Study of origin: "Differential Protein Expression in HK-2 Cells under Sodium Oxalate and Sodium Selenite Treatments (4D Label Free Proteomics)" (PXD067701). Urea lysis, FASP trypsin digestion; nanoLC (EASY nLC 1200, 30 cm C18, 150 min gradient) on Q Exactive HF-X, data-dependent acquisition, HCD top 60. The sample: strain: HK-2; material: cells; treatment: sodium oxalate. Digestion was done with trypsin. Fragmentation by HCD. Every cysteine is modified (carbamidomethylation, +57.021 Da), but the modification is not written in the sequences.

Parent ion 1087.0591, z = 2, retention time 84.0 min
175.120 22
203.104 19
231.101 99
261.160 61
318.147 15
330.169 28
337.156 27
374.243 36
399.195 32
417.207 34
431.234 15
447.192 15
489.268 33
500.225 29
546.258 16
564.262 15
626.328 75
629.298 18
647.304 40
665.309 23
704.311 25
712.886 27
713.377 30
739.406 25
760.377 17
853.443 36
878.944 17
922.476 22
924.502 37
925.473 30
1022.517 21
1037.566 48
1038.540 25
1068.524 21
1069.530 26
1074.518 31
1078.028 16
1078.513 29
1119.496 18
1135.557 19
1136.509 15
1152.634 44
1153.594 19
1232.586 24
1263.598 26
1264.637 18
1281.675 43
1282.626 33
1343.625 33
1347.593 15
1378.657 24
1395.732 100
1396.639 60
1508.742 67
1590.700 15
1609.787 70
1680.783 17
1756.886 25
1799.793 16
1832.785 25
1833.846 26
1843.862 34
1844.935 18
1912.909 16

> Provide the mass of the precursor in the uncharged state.
Taking the proton mass 1.00728 off the m/z and then multiplying by 2 gives 2172.104 Da.

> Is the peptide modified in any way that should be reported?
No.

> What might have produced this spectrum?
1. TEVSFTLNEDLANIHDIGGK	0.99

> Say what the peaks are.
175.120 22 n/a
203.104 19 a2
231.101 99 b2
261.160 61 y3
318.147 15 n/a
330.169 28 b3
337.156 27 n/a
374.243 36 y4
399.195 32 b4-18
417.207 34 n/a
431.234 15 n/a
447.192 15 n/a
489.268 33 y5
500.225 29 n/a
546.258 16 b5-18
564.262 15 b5
626.328 75 y6
629.298 18 n/a
647.304 40 b6-18
665.309 23 b6
704.311 25 n/a
712.886 27 n/a
713.377 30 n/a
739.406 25 y7
760.377 17 b7-18
853.443 36 y8
878.944 17 y16^2+
922.476 22 y17^2+
924.502 37 y9
925.473 30 n/a
1022.517 21 n/a
1037.566 48 y10
1038.540 25 n/a
1068.524 21 n/a
1069.530 26 n/a
1074.518 31 n/a
1078.028 16 p-18^2+
1078.513 29 p-17^2+
1119.496 18 b10-17
1135.557 19 y11-17
1136.509 15 b10
1152.634 44 n/a
1153.594 19 n/a
1232.586 24 b11-17
1263.598 26 n/a
1264.637 18 y12-17
1281.675 43 n/a
1282.626 33 n/a
1343.625 33 n/a
1347.593 15 n/a
1378.657 24 y13-17
1395.732 100 n/a
1396.639 60 n/a
1508.742 67 y14
1590.700 15 n/a
1609.787 70 y15
1680.783 17 n/a
1756.886 25 y16
1799.793 16 n/a
1832.785 25 n/a
1833.846 26 n/a
1843.862 34 n/a
1844.935 18 n/a
1912.909 16 b17

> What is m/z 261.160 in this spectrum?
m/z 261.160 = y3; the last 3 residues (GGK), charge 1+.